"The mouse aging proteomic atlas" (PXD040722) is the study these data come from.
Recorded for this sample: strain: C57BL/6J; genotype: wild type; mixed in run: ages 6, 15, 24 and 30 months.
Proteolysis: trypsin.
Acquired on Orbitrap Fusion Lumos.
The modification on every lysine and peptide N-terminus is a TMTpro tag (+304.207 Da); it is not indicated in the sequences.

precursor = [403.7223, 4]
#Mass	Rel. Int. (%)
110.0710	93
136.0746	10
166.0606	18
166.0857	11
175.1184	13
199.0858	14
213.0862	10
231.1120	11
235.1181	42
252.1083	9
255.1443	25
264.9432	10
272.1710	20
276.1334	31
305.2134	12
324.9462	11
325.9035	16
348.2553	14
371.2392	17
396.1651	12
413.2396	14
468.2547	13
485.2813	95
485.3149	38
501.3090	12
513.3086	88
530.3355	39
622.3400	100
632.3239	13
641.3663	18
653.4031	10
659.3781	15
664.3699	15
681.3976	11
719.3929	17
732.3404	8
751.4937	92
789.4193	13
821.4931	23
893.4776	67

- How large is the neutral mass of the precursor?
  The m/z less the proton mass (1.00728), all multiplied by 4, is 1610.860 Da.

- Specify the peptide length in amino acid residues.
  The peptide has 11 residues.

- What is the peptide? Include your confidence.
  RGYPDPHNVPR (0.99)

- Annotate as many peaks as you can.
  175.1184 [y1], 272.1710 [y2], 371.2392 [y3], 485.2813 [y4], 622.3400 [y5], 719.3929 [y6], 681.3976 [b3], 893.4776 [b5], 255.1443 [y2-NH3], 468.2547 [y4-NH3], 501.3090 [b2-NH3], 664.3699 [b3-NH3], 653.4031 [a3], 213.0862 [int PD], 235.1181 [int PH], 252.1083 [int HN], 110.0710 [immonium H], 136.0746 [immonium Y], 305.2134 [tag ion]

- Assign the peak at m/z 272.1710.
  For m/z 272.1710, the assignment is y2: the last 2 residues (PR), charge 1+.

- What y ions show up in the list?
  y1, y2, y3, y4, y5 and y6.